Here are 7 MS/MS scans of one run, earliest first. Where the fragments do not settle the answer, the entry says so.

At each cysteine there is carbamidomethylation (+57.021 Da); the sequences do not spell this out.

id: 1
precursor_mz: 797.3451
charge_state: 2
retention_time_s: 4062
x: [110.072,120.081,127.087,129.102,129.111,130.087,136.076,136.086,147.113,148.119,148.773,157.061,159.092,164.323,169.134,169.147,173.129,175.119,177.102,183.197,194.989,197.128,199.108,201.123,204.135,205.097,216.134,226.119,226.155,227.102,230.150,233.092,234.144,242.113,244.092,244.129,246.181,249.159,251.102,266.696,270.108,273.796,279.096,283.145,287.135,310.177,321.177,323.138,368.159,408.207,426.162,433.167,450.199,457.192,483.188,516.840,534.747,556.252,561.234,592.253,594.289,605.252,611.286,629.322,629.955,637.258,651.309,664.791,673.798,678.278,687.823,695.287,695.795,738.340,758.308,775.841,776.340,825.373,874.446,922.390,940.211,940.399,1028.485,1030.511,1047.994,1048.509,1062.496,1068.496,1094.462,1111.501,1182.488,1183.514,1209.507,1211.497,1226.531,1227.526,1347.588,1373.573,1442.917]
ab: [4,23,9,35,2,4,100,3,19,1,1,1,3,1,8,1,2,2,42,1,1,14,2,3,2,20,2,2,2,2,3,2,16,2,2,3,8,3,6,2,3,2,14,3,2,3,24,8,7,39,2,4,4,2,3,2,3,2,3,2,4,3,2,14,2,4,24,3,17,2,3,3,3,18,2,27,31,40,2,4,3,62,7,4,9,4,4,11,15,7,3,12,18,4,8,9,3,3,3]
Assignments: immonium F 120.081 | y1-H2O 129.102 | y1-NH3 130.087 | immonium Y 136.076 | y1 147.113 | immonium W 159.092 | a2 177.102 | b2 205.097 | y2-H2O 216.134 | y2 234.144 | YD-CO internal 251.102 | YD internal 279.096 | DK(+43.01) internal 287.135 | y3 321.177 | b3 368.159 | y4 408.207 | YDK(+43.01) internal 450.199 | b4 483.188 | y10++ 556.252 | y5 594.289 | y11-NH3++ 605.252 | b11++ 637.258 | y6 651.309 | y7 738.340 | y8 825.373 | y9-H2O 922.390 | y9 940.399 | y10 1111.501 | y11-NH3 1209.507 | y11 1226.531 | y11 isotope 1227.526
Suggested sequence: GFYDK(+43.01)DSSGWSSSK (prob. 0.80); (+43.01)-GFYDKDSSGWSSSK (prob. 0.15)
Same sequence; the site is what is uncertain.
Protein match: ATP-dependent RNA helicase DDX3X (DDX3X, O00571)
Protein's organism: Homo sapiens

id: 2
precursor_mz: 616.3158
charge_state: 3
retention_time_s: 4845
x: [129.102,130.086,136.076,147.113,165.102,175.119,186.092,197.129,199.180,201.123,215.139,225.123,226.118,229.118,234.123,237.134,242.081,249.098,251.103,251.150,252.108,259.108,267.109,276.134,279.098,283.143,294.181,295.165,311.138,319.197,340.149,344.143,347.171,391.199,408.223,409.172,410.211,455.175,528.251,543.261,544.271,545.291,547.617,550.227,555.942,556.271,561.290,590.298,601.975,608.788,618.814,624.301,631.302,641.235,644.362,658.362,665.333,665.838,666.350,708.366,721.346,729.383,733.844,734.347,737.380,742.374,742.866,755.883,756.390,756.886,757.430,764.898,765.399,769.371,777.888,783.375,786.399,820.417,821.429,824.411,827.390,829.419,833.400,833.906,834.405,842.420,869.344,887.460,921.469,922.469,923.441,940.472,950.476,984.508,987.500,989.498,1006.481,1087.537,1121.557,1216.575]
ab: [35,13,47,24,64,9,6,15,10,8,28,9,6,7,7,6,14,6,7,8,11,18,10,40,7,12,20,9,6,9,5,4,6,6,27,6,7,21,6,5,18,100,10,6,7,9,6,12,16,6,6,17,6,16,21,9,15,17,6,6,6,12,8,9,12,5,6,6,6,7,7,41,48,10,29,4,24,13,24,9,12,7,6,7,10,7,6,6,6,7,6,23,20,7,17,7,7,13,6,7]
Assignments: y1-H2O 129.102 | y1-NH3 130.086 | immonium Y 136.076 | y1 147.113 | y2 294.181 | y3-NH3 391.199 | y3 408.223 | y4-NH3 528.251 | y8++ 544.271 | y4 545.291 | y9++ 608.788 | y5 658.362 | y10++ 665.333 | y10++ isotope 665.838 | y11++ 729.383 | y12-H2O++ 755.883 | y12-NH3++ 756.390 | y12-NH3++ isotope 756.886 | y12++ 764.898 | y12++ isotope 765.399 | y13-NH3++ 820.417 | y6 821.429 | y7 950.476 | y8 1087.537 | y9 1216.575
Suggested sequence: (+43.01)-FQAKLEHEYIHNFK (prob. 0.50); FQAK(+43.01)LEHEYIHNFK (prob. 0.50)
Same sequence; the site is what is uncertain.

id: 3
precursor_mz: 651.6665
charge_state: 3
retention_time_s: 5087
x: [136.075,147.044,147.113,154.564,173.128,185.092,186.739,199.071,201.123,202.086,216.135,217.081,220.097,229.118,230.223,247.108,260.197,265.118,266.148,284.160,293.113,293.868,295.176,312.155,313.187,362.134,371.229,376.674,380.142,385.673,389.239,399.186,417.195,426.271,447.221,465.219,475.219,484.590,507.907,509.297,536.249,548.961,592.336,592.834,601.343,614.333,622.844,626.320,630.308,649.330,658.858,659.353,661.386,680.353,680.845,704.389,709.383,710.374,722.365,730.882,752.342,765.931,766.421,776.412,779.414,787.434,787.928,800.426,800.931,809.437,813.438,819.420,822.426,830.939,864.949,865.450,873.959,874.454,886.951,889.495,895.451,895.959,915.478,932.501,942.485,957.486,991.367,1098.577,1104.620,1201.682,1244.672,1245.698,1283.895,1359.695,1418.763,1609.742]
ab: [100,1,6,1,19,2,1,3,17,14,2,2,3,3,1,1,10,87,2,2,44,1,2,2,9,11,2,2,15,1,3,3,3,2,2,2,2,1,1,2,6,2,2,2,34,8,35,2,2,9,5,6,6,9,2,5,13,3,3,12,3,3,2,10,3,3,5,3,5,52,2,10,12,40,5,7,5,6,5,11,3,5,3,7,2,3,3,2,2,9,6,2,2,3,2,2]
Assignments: immonium Y 136.075 | y1 147.113 | SL-CO internal 173.128 | PS internal 185.092 | ES-H2O internal 199.071 | SL internal 201.123 | SK internal 216.135 | ES internal 217.081 | LD internal 229.118 | y2 260.197 | a2 265.118 | b2 293.113 | PSK-H2O internal 295.176 | PSK internal 313.187 | b3-H2O 362.134 | y3-H2O 371.229 | b3 380.142 | y3 389.239 | SLTD internal 417.195 | PSKL internal 426.271 | b4-H2O 475.219 | y11-NH3++ 614.333 | y11++ 622.844 | y12++ 680.353 | y6 704.389 | y13-NH3++ 722.365 | y13++ 730.882 | y14++ 787.434 | y7 819.420 | y15-NH3++ 822.426 | y15++ 830.939 | y16-NH3++ 886.951 | y16++ 895.451 | y16++ isotope 895.959 | y8-NH3 915.478 | y8 932.501 | y11 1244.672 | y12 1359.695
Suggested sequence: YESLTDPSKLDSGK(+43.01)ELK (prob. 0.80); YESLTDPSK(+43.01)LDSGKELK (prob. 0.15)
Same sequence; the site is what is uncertain.

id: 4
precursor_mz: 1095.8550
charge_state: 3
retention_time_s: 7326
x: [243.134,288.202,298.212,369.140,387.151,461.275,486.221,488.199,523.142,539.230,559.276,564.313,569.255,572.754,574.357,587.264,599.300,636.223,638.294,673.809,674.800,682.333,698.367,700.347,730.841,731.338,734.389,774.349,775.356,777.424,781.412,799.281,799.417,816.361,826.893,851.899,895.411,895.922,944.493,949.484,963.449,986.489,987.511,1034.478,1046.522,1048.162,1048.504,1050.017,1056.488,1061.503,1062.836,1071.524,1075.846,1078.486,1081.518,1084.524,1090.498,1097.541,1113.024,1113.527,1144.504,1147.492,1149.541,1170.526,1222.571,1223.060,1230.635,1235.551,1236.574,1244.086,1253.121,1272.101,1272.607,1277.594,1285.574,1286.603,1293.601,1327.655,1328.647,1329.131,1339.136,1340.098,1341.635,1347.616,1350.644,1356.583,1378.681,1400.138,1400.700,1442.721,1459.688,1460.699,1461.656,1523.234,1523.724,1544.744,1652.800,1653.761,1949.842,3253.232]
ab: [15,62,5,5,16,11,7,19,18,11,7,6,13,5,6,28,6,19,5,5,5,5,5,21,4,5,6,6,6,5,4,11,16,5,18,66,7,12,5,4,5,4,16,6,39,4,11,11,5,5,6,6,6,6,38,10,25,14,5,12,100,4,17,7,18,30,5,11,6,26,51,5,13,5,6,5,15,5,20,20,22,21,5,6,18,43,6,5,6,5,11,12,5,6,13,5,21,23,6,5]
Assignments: y2 288.202 | PSSD internal 387.151 | PSSDV internal 486.221 | b5 488.199 | b6-H2O 569.255 | y10++ 572.754 | b6 587.264 | PSSDVL internal 599.300 | b7-H2O 682.333 | b7 700.347 | y6 774.349 | b8-H2O 781.412 | b8 799.417 | y15++ 826.893 | y16++ 895.411 | b10 1061.503 | b19++ 1071.524 | y19++ 1113.024 | y19++ isotope 1113.527 | y10 1144.504 | y20++ 1170.526 | y21-NH3++ 1235.551 | y21++ 1244.086 | y22++ 1293.601 | y23-NH3++ 1341.635 | y12 1356.583
Suggested sequence: TPSSDVLVFDYTK(+43.01)HPAKPDPSGECNPDLR (prob. 0.90)
Precursor mass error: +0.7 ppm
Protein match: Histone-binding protein RBBP7 (RBBP7, Q16576)
Protein's organism: Homo sapiens
Residues whose order the peaks leave open: T1-D5, Y11-K13, P15-K17, P18-D19, P20-E23, C24-D27, L28-R29

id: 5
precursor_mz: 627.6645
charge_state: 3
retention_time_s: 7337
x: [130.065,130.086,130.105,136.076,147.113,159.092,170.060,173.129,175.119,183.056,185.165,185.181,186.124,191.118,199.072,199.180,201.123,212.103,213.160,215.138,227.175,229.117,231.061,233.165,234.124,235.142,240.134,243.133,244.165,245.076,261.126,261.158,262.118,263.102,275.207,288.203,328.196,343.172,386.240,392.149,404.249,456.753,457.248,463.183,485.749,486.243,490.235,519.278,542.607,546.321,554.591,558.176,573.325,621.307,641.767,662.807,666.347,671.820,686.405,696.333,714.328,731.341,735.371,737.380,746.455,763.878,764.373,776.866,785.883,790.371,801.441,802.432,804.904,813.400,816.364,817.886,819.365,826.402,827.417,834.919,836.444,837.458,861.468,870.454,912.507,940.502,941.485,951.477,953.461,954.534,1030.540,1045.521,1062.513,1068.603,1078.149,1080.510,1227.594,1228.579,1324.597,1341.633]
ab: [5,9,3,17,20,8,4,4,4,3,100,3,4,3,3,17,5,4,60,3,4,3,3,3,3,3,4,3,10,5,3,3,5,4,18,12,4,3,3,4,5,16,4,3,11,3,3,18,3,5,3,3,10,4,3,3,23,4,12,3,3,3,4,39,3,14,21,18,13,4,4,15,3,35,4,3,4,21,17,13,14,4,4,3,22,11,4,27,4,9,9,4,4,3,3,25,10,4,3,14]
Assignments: y1-NH3 130.086 | y1 147.113 | y2 275.207 | y3-H2O 386.240 | y3 404.249 | b8-H2O++ 456.753 | b8-NH3++ 457.248 | AFDE internal 463.183 | y4 519.278 | y14+++ 542.607 | y11-NH3++ 662.807 | y5 666.347 | y12++ 735.371 | y6 737.380 | y13++ 763.878 | y13++ isotope 764.373 | y14-NH3++ 804.904 | y14++ 813.400 | y7 836.444 | y8 951.477 | b9 1045.521 | y9-H2O 1062.513 | y9 1080.510 | y10 1227.594 | y11-NH3 1324.597 | y11 1341.633
Suggested sequence: (+43.01)-VLVGKNFEDVAFDEKK (prob. 0.99)
Precursor mass error: +2.0 ppm
Protein match: Protein disulfide-isomerase (P4HB, P07237)
Protein's organism: Homo sapiens
Residues whose order the peaks leave open: V1-L2

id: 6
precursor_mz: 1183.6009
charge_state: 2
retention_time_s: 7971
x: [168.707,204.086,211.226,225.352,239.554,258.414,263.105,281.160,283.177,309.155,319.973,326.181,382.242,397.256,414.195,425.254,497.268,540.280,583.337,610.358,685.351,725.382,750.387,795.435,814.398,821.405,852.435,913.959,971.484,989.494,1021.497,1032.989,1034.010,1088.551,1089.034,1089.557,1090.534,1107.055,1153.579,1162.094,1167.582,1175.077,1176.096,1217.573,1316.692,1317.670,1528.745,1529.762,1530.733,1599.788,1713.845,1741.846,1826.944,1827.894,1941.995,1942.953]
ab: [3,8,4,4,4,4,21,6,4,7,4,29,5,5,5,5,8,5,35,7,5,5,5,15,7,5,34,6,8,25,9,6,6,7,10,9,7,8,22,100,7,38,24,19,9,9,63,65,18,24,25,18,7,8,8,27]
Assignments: b3-NH3 309.155 | b3 326.181 | y3 397.256 | b4 425.254 | b5 540.280 | y4 583.337 | b7-NH3 750.387 | b8-NH3 821.405 | y7 852.435 | y16++ 913.959 | y17++ 971.484 | y8 989.494 | y9 1088.551 | y9 isotope 1089.557 | prec-NH3++ 1175.077 | y11 1316.692 | y13 1528.745 | y14 1599.788 | y15 1713.845 | y16 1826.944
Suggested sequence: (+43.01)-GPKVDINAPDVEVHGPDWHLK (prob. 0.99)
Precursor mass error: +2.4 ppm
Protein match: Neuroblast differentiation-associated protein AHNAK (AHNAK, Q09666)
Protein's organism: Homo sapiens
Residues whose order the peaks leave open: G1-K3, P9-D10, V11-E12, G15-D17, H19-K21

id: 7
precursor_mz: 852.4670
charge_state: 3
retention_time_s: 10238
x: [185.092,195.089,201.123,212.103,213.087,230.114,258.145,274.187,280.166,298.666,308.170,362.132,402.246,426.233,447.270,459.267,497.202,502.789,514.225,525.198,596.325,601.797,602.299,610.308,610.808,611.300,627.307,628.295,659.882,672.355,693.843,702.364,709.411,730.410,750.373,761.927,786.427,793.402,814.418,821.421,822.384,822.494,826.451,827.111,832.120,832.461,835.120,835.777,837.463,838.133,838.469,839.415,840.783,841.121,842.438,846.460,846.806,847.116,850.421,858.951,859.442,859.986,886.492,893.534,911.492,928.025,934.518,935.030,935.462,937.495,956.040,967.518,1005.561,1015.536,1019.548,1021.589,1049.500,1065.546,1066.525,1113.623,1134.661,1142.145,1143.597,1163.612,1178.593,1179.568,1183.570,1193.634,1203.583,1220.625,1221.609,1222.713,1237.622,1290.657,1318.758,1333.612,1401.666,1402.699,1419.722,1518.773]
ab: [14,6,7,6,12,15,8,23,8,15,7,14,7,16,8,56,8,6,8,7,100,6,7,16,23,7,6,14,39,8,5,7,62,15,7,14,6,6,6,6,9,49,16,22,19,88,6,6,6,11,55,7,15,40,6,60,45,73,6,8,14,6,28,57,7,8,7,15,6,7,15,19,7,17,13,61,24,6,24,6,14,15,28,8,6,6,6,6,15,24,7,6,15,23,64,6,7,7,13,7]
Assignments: PS internal 185.092 | GH internal 195.089 | SI internal 201.123 | b2-H2O 212.103 | b2-NH3 213.087 | b2 230.114 | y5++ 298.666 | LGH internal 308.170 | y3 402.246 | PSIQ internal 426.233 | y8++ 447.270 | y4 459.267 | y9-NH3++ 502.789 | b5-H2O 514.225 | y5 596.325 | b11-H2O++ 610.308 | b11-NH3++ 610.808 | b6-H2O 627.307 | b6-NH3 628.295 | y12++ 659.882 | y6 709.411 | y7 822.494 | prec-H2O+++ 846.460 | y8 893.534 | b9-NH3 935.462 | y17++ 956.040 | y9 1021.589 | b10-NH3 1049.500 | b10 1066.525 | b11 1237.622 | y12 1318.758
Suggested sequence: QTTSNLGHLNK(+43.01)PSIQALIHGLNR (prob. 0.99)
Precursor mass error: +2.5 ppm
Protein match: 26S proteasome non-ATPase regulatory subunit 14 (PSMD14, O00487)
Protein's organism: Homo sapiens
Residues whose order the peaks leave open: Q1-T2, T3-L6, G7-N10, P12-I14, L21-R23

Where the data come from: This sample is of Homo sapiens origin. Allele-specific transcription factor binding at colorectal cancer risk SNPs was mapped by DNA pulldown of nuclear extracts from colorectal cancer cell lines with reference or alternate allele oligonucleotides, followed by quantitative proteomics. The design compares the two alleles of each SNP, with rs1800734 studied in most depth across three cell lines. Recorded for this sample: strain: LoVo. The peptides come from proteins digested with trypsin. Fragmentation mode: HCD.